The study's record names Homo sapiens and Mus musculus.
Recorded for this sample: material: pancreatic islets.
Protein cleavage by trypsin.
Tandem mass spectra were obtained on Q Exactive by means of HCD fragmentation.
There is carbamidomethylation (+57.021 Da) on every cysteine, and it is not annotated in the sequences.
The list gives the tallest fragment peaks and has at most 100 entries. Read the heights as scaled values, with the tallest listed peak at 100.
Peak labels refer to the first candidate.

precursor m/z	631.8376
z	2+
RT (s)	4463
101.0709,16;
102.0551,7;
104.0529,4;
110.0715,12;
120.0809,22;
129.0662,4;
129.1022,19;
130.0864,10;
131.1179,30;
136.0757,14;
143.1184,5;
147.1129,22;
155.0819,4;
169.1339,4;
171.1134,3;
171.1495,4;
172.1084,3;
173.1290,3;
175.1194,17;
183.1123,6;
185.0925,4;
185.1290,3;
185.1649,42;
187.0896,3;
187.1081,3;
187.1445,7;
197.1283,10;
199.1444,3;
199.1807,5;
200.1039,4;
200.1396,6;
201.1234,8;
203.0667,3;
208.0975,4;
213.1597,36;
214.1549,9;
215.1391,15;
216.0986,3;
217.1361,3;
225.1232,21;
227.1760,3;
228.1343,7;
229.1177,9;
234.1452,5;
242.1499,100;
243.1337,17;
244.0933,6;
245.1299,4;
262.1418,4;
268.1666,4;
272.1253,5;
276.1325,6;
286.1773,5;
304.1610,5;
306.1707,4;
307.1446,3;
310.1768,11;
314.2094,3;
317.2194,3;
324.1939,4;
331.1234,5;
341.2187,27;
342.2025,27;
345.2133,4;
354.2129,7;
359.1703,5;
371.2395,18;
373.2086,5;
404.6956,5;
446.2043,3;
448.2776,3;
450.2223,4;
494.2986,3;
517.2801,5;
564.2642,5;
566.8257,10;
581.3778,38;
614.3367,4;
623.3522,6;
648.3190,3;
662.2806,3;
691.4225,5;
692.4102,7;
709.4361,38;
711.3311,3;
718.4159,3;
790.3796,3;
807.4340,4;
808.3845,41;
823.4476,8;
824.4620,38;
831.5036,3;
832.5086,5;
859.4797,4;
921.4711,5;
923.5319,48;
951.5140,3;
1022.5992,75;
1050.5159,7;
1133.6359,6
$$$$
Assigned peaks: {"y1 +K": 147.1129, "y2 +N(+0.98)": 262.1418, "y4 +ST": 450.2223, "y5 +N": 564.2642, "y6 +F": 711.3311, "y7 +P": 808.3845, "y7++": 404.6956, "y8 +I": 921.4711, "y9 +E": 1050.5159, "b2 +IV": 213.1597, "b3 +E": 342.2025, "y1-H2O": 129.1022, "y1-NH3": 130.0864, "y7-H2O": 790.3796, "b3-H2O": 324.1939, "a2": 185.1649, "a3": 314.2094, "int. PFN": 359.1703, "int. PFNS": 446.2043, "int. PFNSTN(+0.98)": 662.2806, "imm(E)": 102.0551, "imm(F)": 120.0809}
Match: IVEIPFNSTN(+0.98)K - 98%
Modified residues: deamidation on N10
Formula: C57H91N13O19
Error: +4.1 ppm
Intensity explained: 26%
Bond coverage: 8 of 10
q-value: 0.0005
Observed mass: 1261.661 Da